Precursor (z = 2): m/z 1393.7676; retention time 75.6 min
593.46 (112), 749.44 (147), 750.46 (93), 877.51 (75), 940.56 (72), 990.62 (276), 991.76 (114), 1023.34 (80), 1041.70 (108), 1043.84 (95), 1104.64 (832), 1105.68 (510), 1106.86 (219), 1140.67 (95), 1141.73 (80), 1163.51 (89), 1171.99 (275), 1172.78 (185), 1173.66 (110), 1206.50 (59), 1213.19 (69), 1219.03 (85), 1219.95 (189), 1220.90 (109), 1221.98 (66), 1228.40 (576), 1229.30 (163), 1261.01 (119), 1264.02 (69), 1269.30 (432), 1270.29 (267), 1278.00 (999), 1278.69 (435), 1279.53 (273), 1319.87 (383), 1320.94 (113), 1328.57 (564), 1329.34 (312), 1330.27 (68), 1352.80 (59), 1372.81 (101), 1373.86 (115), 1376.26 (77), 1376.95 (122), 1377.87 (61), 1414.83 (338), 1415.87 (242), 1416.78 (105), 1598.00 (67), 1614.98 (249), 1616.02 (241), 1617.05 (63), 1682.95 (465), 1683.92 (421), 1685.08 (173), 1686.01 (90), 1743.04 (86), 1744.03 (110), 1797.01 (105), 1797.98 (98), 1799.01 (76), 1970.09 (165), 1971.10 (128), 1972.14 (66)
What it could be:
1) AITHAVGVQLNPNVTVQQVDQEIVTL: 90%
Chemical formula: C122H204N34O40
Calculated mass: 2785.4974 Da
Bond coverage: 12 of 25
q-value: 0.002
What each peak is:
593.46  b(6)
749.44  b(8)
750.46  b(8) isotope
877.51  b(9)
990.62  b(10)
991.76  b(10) isotope
1104.64  b(11)
1105.68  b(11) isotope
1228.40  b(23)²⁺
1278.00  b(24)²⁺
1328.57  b(25)²⁺
1372.81  y(12)
1414.83  b(14)
1415.87  b(14) isotope
1598.00  b(16)-NH3
1614.98  b(16)
1616.02  b(16) isotope
1682.95  y(15)
1683.92  y(15) isotope
1743.04  b(17)
1744.03  b(17) isotope
1797.01  y(16)
1797.98  y(16) isotope
1970.09  b(19)
1971.10  b(19) isotope

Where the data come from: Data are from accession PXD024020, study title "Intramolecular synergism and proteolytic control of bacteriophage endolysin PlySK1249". Organisms in this study: Streptococcus agalactiae FSL S3-026 and Streptococcus dysgalactiae subsp. equisimilis SK1249. Enzymatic digestion was performed using trypsin. MS2 resolution: low (0.5 m/z tolerance).